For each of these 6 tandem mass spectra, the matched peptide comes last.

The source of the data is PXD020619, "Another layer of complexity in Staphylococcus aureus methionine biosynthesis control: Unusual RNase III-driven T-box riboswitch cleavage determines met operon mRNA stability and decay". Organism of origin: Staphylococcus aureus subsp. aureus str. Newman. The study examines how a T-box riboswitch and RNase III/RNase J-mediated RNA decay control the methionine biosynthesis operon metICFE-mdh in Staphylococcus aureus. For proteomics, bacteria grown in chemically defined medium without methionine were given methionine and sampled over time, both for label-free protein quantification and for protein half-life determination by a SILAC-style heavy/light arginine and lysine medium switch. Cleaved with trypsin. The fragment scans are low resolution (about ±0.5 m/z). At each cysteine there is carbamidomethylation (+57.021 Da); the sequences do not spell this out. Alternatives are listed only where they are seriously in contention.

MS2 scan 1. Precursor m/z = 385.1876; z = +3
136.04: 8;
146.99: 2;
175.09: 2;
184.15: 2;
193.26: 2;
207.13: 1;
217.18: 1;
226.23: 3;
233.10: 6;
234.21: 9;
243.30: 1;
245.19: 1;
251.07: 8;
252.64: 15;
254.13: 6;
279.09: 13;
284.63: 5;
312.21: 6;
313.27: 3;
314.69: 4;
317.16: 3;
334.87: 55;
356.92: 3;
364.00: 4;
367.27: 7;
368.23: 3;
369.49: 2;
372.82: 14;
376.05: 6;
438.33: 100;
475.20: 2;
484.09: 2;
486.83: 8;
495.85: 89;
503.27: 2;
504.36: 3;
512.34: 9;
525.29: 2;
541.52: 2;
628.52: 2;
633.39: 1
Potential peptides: {"YDLEESKNR": "very strong, 99%"}
Share of listed intensity explained: 58% | Measured neutral mass: 1152.541 Da | Order not shown by the fragments: L3-E5, S6-R9
Marked peaks:
251.07: a2+
252.64: y4++
279.09: b2+
372.82: y6-H2O++
438.33: y7++
495.85: y8++
504.36: y4+

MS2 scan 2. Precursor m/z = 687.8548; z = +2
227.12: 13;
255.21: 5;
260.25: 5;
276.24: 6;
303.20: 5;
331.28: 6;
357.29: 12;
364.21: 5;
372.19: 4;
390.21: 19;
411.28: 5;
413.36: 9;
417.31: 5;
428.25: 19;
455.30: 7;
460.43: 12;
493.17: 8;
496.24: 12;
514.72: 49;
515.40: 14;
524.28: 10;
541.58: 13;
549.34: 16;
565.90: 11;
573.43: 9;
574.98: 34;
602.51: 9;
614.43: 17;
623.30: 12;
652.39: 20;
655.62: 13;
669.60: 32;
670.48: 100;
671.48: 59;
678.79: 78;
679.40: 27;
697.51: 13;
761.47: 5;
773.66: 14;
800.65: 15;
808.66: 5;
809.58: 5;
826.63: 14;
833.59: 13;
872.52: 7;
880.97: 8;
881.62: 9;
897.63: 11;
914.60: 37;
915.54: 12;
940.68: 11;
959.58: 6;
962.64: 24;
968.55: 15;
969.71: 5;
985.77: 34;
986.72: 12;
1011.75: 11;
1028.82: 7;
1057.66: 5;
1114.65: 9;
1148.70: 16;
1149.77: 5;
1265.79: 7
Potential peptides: {"M[Oxidation]IQNVNQALAEK": "very strong, 99%"}
Share of listed intensity explained: 17% | Measured neutral mass: 1373.695 Da | Order not shown by the fragments: Q3-N4, N6-A8, L9-A10, E11-K12
Marked peaks:
276.24: y2+
372.19: b3-NH3+
460.43: y4+
602.51: b5+
614.43: y11++
678.79: parent-H2O++
773.66: y7+
872.52: y8+
968.55: y9-H2O+
969.71: y9-H2O+ iso1
1114.65: y10+

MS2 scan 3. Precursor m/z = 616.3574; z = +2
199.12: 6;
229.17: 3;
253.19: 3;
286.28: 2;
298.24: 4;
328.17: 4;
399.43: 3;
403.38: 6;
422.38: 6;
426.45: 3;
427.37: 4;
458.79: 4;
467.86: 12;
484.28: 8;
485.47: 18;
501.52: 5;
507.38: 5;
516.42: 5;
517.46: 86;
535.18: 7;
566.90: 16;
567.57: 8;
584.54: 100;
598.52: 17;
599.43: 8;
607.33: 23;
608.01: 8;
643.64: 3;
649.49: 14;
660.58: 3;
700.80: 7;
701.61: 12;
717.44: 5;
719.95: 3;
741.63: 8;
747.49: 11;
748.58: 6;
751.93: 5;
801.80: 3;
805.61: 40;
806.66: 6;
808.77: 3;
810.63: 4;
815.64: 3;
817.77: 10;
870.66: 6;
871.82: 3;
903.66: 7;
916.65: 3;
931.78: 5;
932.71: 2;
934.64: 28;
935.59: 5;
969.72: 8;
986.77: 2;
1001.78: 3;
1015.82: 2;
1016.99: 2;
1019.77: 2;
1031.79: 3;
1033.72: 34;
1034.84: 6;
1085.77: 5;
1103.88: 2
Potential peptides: {"VVVEGVNIM[Oxidation]KK": "very strong, 99%"}
Share of listed intensity explained: 50% | Measured neutral mass: 1230.700 Da | Order not shown by the fragments: N7-I8, M9-K10
Marked peaks:
199.12: b2+
298.24: b3+
399.43: a4+
403.38: y7++
422.38: y3+
427.37: b4+
467.86: y8++
484.28: b5+
517.46: y4-H2O+ or y9++
566.90: y10++
607.33: parent-H2O++
649.49: y5+
805.61: y7+
806.66: y7+ iso1
810.63: b8+
916.65: y8-H2O+
934.64: y8+
935.59: y8+ iso1
1033.72: y9+
1034.84: y9+ iso1
1085.77: b10+

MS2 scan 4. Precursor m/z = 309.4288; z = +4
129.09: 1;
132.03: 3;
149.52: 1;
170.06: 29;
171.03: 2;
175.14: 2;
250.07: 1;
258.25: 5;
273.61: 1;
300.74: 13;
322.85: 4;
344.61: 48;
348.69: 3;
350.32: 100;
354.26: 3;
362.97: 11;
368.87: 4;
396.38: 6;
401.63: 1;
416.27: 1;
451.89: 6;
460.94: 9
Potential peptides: {"WKEFEVIKR": "very strong, 99%"}
Share of listed intensity explained: 51% | Measured neutral mass: 1233.686 Da | Order not shown by the fragments: V6-R9
Marked peaks:
258.25: y4++
322.85: y5++
350.32: y8+++
396.38: y6++
451.89: y7-H2O++
460.94: y7++

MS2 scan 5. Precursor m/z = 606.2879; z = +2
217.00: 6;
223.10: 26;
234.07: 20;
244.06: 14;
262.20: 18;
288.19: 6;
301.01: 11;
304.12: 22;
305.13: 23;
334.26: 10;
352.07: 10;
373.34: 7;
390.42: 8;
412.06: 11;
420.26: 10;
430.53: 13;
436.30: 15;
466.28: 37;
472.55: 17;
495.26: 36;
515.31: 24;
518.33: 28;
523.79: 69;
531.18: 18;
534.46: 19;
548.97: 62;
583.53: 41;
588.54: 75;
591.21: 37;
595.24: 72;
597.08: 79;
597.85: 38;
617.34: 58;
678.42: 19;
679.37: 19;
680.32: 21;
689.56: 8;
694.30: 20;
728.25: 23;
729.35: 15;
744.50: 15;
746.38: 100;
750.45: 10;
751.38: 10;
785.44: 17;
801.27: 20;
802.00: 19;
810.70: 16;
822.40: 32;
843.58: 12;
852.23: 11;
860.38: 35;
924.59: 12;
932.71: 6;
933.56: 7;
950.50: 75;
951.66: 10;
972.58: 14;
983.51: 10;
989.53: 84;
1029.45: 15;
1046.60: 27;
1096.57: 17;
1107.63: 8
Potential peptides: {"NFKQVENEGF": "very strong, 99%"}
Share of listed intensity explained: 54% | Measured neutral mass: 1210.561 Da | Order not shown by the fragments: N1-F2
Marked peaks:
223.10: y2+
234.07: a2+
244.06: b2-H2O+
262.20: b2+
352.07: y3+
373.34: b3-NH3+
390.42: b3+
466.28: y4+
495.26: b8++
518.33: b4+
523.79: b9++
595.24: y5+
597.08: parent-H2O++
617.34: b5+
694.30: y6+
746.38: b6+
822.40: y7+
860.38: b7+
933.56: y8-NH3+
950.50: y8+
951.66: y8+ iso1
989.53: b8+
1029.45: b9-NH3+
1046.60: b9+

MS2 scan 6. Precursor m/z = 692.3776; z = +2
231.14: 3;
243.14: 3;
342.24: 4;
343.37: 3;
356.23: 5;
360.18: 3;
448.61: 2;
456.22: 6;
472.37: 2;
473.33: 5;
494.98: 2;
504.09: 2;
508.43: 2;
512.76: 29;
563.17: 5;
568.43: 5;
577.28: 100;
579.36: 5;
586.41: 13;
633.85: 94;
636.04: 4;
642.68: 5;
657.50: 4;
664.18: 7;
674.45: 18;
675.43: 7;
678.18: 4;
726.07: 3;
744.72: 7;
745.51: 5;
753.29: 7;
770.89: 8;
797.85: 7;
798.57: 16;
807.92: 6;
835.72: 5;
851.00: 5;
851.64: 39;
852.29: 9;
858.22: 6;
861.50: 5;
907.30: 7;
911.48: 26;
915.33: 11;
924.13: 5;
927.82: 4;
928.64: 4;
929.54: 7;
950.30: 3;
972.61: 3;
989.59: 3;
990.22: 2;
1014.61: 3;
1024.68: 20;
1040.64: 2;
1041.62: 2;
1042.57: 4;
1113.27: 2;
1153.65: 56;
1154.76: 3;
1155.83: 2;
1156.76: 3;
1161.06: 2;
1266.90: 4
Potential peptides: {"NDLNEIPQLVTK": "strong, 90%"}
Share of listed intensity explained: 14% | Measured neutral mass: 1382.741 Da | Order not shown by the fragments: N1-E5, I6-K12
Marked peaks:
231.14: y2-NH3+
512.76: y9-H2O++ or y9-NH3++
586.41: b5+
798.57: y7+
907.30: b8-NH3+
1024.68: y9-NH3+